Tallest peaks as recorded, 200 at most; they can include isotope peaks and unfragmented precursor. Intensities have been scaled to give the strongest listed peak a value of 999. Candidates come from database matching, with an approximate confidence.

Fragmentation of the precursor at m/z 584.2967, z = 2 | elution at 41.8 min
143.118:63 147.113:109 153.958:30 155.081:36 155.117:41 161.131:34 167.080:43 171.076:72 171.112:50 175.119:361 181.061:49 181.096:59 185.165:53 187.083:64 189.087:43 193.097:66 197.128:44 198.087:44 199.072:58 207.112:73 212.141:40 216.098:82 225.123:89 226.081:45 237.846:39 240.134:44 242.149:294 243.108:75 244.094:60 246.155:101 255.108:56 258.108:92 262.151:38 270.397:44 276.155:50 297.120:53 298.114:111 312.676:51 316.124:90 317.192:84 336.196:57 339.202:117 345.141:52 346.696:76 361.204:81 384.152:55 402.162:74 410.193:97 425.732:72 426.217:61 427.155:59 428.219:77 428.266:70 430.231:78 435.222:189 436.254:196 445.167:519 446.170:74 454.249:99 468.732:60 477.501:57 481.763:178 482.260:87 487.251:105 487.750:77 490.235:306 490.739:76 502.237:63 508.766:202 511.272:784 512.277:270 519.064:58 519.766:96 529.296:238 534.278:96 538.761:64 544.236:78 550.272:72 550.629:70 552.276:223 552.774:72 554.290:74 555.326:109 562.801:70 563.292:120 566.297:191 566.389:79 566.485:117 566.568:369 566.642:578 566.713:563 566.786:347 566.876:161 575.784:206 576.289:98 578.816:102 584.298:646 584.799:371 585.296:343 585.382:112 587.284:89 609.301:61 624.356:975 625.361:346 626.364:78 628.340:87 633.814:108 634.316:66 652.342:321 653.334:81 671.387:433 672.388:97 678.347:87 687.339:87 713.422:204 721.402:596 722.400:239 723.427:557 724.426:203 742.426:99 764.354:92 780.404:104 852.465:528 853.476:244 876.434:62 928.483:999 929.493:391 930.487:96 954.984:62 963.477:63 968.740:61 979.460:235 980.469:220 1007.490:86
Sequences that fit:
1. [Carbamyl]-GSQEVLGHAAR: 99%
Modifications: carbamylation on the N-terminus | Theoretical neutral mass: 1166.5792 Da | Matched intensity: 36% | Bond coverage: 9 of 10 | Stretches of unproven order: S2-Q3
Marked peaks:
y1+	175.119
y2+	246.155
y3+	317.192
y4+	454.249
y5+	511.272
y6+	624.356
y7+	723.427
y8+	852.465
y10++	534.278
b3+	316.124
b4+	445.167
b5+	544.236
y9-H2O++	481.763
b3-H2O+	298.114
b4-H2O+	427.155
parent-NH3++	575.784
parent++	584.298
internal SQE	345.141
b4+ M+1	446.170
y9-H2O++ M+1	482.260
y5+ M+1	512.277
parent-NH3++ M+1	576.289
parent++ M+1	584.799
parent++ M+2	585.296
y6+ M+1	625.361
y6+ M+2	626.364
y7+ M+1	724.426
y8+ M+1	853.476

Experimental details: Organism(s): Homo sapiens. Experimental condition: strain: NB4; material: cells; medium: RPMI-1640; method: label-free nanoLC-MS/MS, Q Exactive, Top10 HCD. Protein cleavage by trypsin. Fragmentation was carried out by HCD.